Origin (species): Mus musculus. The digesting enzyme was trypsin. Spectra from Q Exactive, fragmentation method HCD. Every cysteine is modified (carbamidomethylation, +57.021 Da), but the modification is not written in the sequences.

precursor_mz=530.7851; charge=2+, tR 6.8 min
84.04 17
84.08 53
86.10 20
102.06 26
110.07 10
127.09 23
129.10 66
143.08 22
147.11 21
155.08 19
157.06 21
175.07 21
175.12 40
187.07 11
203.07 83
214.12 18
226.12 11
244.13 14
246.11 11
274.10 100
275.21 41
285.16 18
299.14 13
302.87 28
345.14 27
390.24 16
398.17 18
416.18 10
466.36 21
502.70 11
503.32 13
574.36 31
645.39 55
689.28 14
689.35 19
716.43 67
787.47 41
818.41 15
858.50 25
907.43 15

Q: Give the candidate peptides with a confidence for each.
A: SN[Deamidated]AAAAALDKK (98%)

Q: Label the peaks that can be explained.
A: 84.08 -> immonium K-NH3, 86.10 -> immonium L/I, 129.10 -> y1-H2O, 143.08 -> internal AA, 147.11 -> y1, 175.07 -> a2, 187.07 -> internal N[Deamidated]A, 203.07 -> b2, 214.12 -> internal AAA, 244.13 -> internal DK, 246.11 -> a3, 274.10 -> b3, 275.21 -> y2, 285.16 -> internal AAAA, 345.14 -> b4, 390.24 -> y3, 398.17 -> b5-H2O, 416.18 -> b5, 503.32 -> y4, 574.36 -> y5, 645.39 -> y6, 716.43 -> y7, 787.47 -> y8, 858.50 -> y9

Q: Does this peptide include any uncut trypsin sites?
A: 1 in total, after K10.

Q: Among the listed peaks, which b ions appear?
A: b2, b3, b4 and b5.

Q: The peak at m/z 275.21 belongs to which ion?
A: m/z 275.21 is assigned as y2, that is, the last 2 residues (KK), charge 1+.

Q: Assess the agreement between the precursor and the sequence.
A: The error is -0.4 ppm, given a calculated m/z of 530.7853.